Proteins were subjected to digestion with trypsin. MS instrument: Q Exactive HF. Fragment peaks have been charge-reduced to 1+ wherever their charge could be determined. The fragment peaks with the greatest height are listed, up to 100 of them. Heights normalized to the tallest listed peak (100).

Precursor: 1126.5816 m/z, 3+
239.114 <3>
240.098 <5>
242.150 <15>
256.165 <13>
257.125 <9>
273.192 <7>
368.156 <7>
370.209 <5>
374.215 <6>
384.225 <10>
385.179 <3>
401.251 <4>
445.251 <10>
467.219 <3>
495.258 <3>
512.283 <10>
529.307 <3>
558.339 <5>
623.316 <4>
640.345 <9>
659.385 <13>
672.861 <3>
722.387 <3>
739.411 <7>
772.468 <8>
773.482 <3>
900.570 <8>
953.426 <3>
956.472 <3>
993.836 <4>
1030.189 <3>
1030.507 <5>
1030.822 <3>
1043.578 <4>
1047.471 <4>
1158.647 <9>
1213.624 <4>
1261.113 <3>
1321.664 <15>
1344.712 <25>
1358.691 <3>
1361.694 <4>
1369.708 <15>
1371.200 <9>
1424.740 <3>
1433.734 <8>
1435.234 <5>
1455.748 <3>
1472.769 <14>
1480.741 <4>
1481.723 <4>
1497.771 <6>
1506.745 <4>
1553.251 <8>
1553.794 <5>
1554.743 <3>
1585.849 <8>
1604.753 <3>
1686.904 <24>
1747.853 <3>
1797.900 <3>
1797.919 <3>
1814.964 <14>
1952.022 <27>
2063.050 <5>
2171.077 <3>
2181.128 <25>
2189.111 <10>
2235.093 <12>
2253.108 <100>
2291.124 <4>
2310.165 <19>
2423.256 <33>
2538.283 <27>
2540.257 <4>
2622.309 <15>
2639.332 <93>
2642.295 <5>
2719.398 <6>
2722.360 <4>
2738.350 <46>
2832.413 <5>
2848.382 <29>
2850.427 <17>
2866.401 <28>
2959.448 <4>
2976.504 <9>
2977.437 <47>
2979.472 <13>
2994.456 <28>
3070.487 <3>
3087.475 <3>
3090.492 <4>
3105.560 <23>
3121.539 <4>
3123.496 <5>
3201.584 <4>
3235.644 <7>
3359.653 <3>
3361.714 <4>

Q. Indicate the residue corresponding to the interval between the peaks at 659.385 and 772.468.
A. Here the gap is 113.083, a match for leucine or isoleucine (L/I) with its residue mass of 113.084.

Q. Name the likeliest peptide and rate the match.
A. AALQQQVTDLETQHQTLQGEEEKLTLAAQR
Conf.: very strong
Could also be: n/a

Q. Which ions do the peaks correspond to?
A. 242.150 internal LQ, 256.165 b3, 257.125 internal QQ, 370.209 internal LQQ, 374.215 y3, 384.225 b4, 445.251 y4, 495.258 b5-NH3, 512.283 b5, 558.339 y5, 623.316 b6-NH3, 640.345 b6, 659.385 y6, 672.861 y12 2+, 722.387 b7-NH3, 739.411 b7, 772.468 y7, 900.570 y8, 1158.647 y10, 1344.712 y12, 1369.708 y24 2+, 1424.740 y25-H2O 2+, 1433.734 y25 2+, 1455.748 y13-NH3, 1472.769 y13, 1497.771 y26 2+, 1585.849 y14, 1686.904 y15, 1814.964 y16, 1952.022 y17, 2063.050 y18-NH3, 2181.128 y19, 2310.165 y20, 2423.256 y21, 2538.283 y22, 2622.309 y23-NH3, 2639.332 y23, 2976.504 y26-H2O, 3105.560 y27-NH3, 3235.644 y28

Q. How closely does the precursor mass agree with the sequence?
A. The theoretical value, m/z 1126.5814, yields a relative error of +0.2 ppm.